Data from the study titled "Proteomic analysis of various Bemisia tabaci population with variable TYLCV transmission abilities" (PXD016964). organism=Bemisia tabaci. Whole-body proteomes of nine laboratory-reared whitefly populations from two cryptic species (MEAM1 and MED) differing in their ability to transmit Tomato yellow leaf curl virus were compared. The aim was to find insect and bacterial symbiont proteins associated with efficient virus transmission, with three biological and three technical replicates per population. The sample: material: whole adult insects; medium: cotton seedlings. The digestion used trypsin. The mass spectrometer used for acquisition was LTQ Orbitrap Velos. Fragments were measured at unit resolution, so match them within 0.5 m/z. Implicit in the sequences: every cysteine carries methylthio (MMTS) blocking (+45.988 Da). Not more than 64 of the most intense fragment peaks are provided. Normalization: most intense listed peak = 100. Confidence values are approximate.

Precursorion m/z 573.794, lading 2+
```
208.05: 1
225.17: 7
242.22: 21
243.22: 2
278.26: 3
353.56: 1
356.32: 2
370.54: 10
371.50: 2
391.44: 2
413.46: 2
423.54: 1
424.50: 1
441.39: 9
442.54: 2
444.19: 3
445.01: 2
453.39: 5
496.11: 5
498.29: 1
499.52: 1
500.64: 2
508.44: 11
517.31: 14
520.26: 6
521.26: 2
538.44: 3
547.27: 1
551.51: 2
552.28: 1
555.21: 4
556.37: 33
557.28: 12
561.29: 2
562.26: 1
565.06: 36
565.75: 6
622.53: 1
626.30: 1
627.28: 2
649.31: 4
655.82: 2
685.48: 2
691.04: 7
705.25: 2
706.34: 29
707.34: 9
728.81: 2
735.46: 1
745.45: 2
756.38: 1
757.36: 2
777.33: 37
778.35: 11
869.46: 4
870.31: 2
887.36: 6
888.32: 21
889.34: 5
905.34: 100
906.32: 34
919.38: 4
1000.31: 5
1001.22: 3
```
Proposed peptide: IQQAGEEIMK
Confidence in the match: firm, 99%
Mods: none | Formula: C48H83N13O17S | Monoisotopic mass: 1145.5751 Da | Bond coverage: 9 of 9 | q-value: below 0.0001 | Neutral mass: 1145.573 Da | Order not shown by the fragments: none
Interpreted peaks:
```
208.05: 1 = ?
225.17: 7 = b2-NH3+
242.22: 21 = b2+
243.22: 2 = ?
278.26: 3 = y2+
353.56: 1 = ?
356.32: 2 = ?
370.54: 10 = ?
371.50: 2 = ?
391.44: 2 = y3+
413.46: 2 = ?
423.54: 1 = ?
424.50: 1 = ?
441.39: 9 = b4+
442.54: 2 = b4+ isotope
444.19: 3 = ?
445.01: 2 = ?
453.39: 5 = y8++
496.11: 5 = ?
498.29: 1 = ?
499.52: 1 = ?
500.64: 2 = ?
508.44: 11 = y9-H2O++
517.31: 14 = y9++
520.26: 6 = y4+
521.26: 2 = y4+ isotope
538.44: 3 = ?
547.27: 1 = ?
551.51: 2 = ?
552.28: 1 = ?
555.21: 4 = ?
556.37: 33 = ?
557.28: 12 = ?
561.29: 2 = ?
562.26: 1 = ?
565.06: 36 = parent-H2O++
565.75: 6 = ?
622.53: 1 = ?
626.30: 1 = ?
627.28: 2 = ?
649.31: 4 = y5+
655.82: 2 = ?
685.48: 2 = ?
691.04: 7 = ?
705.25: 2 = ?
706.34: 29 = y6+
707.34: 9 = y6+ isotope
728.81: 2 = ?
735.46: 1 = ?
745.45: 2 = ?
756.38: 1 = ?
757.36: 2 = ?
777.33: 37 = y7+
778.35: 11 = y7+ isotope
869.46: 4 = b8+
870.31: 2 = b8+ isotope
887.36: 6 = y8-H2O+
888.32: 21 = y8-NH3+
889.34: 5 = y8-NH3+ isotope
905.34: 100 = y8+
906.32: 34 = y8+ isotope
919.38: 4 = ?
1000.31: 5 = b9+
1001.22: 3 = b9+ isotope
```